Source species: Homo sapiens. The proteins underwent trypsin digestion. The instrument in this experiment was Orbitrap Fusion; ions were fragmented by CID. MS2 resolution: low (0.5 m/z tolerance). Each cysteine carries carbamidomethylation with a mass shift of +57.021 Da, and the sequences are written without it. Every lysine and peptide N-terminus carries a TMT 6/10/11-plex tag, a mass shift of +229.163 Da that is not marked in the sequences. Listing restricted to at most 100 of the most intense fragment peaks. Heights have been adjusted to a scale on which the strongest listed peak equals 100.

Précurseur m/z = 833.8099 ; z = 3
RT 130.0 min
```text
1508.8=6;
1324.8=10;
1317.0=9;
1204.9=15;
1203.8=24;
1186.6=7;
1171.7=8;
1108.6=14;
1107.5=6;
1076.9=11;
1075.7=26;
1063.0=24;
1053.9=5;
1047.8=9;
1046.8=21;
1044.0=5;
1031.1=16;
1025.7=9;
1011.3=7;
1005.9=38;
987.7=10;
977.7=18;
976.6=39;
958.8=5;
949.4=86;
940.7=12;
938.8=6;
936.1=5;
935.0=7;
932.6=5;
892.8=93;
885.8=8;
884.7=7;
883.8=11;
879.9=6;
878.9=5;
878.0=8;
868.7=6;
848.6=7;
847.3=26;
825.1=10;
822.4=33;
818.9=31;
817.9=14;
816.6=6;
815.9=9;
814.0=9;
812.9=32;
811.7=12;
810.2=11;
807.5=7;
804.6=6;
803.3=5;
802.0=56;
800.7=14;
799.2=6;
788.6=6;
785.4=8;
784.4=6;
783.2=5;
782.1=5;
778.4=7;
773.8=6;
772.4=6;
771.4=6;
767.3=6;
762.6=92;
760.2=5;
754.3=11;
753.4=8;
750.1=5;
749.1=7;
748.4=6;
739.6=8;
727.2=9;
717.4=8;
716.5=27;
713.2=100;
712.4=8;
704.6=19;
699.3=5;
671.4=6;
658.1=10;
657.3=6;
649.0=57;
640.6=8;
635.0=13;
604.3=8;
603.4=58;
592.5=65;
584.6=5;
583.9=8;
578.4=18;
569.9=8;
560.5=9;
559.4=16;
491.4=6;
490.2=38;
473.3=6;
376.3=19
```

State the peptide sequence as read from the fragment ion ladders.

For the precursor at m/z 833.8099 in charge state 3+, the neutral mass is 2498.408 Da.

y-ion ladder, read starting at the C-terminus, from H2O plus a proton (19.018):
y1 376.3: +357.3 = K(+229.16)
y2 490.2: +113.9 = N
y3 603.4: +113.2 = L/I
y4 716.5: +113.1 = L/I
y5 847.3: +130.8 = M
y6 976.6: +129.3 = E
y7 1075.7: +99.1 = V
y8 1203.8: +128.1 = Q
Spacing between the final y ion and MH+: 1295.6 = an unresolved gap

b ions in order from the N-terminus, measured from a proton (1.007):
b(n) 584.6: +583.6 = an unresolved gap
b(n) 671.4: +86.8 = S
b(n) 785.4: +114.0 = N
b(n) 932.6: +147.2 = F
b(n) 1046.8: +114.2 = N

The complement of y 1203.8 lies 249.8 from b 1046.8: a gap (could be H + L/I, or S + Y, in either order)

These steps get as far as <gap 583.6>SNFN<gap 249.8>QVEMLLNK, leaving the gaps open. L = Leu or Ile.

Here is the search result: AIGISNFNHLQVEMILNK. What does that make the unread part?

(tmt)-AIGI weighs 583.390, for the gap of 583.6.
HL weighs 250.143, for the gap of 249.8.
Its calculated mass is 2498.408 Da, and the precursor gives 2498.408.

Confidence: very high
Interpreted peaks: 376.3: y1, 473.3: y2-NH3, 490.2: y2, 584.6: b4, 592.5: b9^2+, 603.4: y3, 604.3: y3 M+1, 649.0: b10^2+, 671.4: b5, 713.2: b11^2+, 716.5: y4, 717.4: y4 M+1, 727.2: y10^2+, 762.6: b12^2+, 784.4: y11^2+, 785.4: b6, 847.3: y5, 892.8: b14^2+, 932.6: b7, 949.4: b15^2+, 976.6: y6, 977.7: y6 M+1, 1005.9: b16^2+, 1046.8: b8, 1047.8: b8 M+1, 1063.0: b17^2+, 1075.7: y7, 1076.9: y7 M+1, 1203.8: y8, 1204.9: y8 M+1